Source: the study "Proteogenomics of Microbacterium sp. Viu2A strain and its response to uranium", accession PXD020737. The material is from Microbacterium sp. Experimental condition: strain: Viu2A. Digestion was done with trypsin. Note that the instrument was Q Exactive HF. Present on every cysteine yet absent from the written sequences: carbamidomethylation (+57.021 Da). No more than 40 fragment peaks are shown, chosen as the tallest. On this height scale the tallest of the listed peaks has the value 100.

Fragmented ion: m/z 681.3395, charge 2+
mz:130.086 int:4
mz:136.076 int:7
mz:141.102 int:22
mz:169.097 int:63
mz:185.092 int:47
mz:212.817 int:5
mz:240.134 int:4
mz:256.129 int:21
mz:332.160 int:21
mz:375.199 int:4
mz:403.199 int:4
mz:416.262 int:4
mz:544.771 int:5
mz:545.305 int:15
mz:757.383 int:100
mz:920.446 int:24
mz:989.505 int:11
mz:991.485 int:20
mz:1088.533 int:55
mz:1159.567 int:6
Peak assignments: 416.262 = y4, 545.305 = y5, 757.383 = y7, 920.446 = y8, 991.485 = y9, 1088.533 = y10, 544.771 = y10++, 1159.567 = y11, 185.092 = b2-H2O, 256.129 = b3-H2O, 141.102 = internal AP-CO, 169.097 = internal AP, 240.134 = internal APA, 332.160 = internal PAY, 403.199 = internal APAY, 136.076 = immonium Y
Candidate sequences:
1) TTAPAYPDEGALR (99%)
Mods: none
Monoisotopic mass: 1360.6623 Da
Mass error: +1.6 ppm
Intensity explained: 95%
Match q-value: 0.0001